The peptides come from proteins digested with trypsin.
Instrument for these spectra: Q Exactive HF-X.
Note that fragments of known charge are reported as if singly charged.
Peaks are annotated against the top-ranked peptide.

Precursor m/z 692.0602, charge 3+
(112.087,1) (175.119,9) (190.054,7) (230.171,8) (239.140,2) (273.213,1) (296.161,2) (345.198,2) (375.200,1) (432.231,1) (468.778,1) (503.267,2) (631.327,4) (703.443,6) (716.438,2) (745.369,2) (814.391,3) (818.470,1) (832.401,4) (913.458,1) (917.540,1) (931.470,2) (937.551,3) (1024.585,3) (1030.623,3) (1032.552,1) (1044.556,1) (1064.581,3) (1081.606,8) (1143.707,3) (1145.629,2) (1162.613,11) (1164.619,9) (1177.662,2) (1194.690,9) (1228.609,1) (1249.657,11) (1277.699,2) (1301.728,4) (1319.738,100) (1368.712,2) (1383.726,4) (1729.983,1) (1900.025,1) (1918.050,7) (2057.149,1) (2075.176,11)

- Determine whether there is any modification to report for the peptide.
  Yes, specifically a TMT 6/10/11-plex tag on the N-terminus and a TMT 6/10/11-plex tag on K12.

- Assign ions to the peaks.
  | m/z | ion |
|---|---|
| 175.119 | y1 |
| 703.443 | y4 |
| 818.470 | y5 |
| 917.540 | y6 |
| 1030.623 | y7 |
| 1143.707 | y8 |
| 1729.983 | y14 |
| 345.198 | b1 |
| 432.231 | b2 |
| 503.267 | b3 |
| 631.327 | b4 |
| 745.369 | b5 |
| 832.401 | b6 |
| 931.470 | b7 |
| 1044.556 | b8 |
| 814.391 | b6-H2O |
| 913.458 | b7-H2O |
| 112.087 | immonium R-NH3 |
| 230.171 | whole tag |

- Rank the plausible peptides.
    (+229.16)-DSAQNSVIIVDK(+229.16)NGR	99%

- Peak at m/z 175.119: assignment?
  Peak m/z 175.119 -> y1: the last residue (R), charge 1+.

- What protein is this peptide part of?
  Transferrin receptor protein 1 (TFRC, P02786), residues 194 to 208.

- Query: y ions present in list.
  y1, y4, y5, y6, y7, y8 and y14.

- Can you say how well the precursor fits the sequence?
  The expected m/z is 692.0601, making the error +0.2 ppm.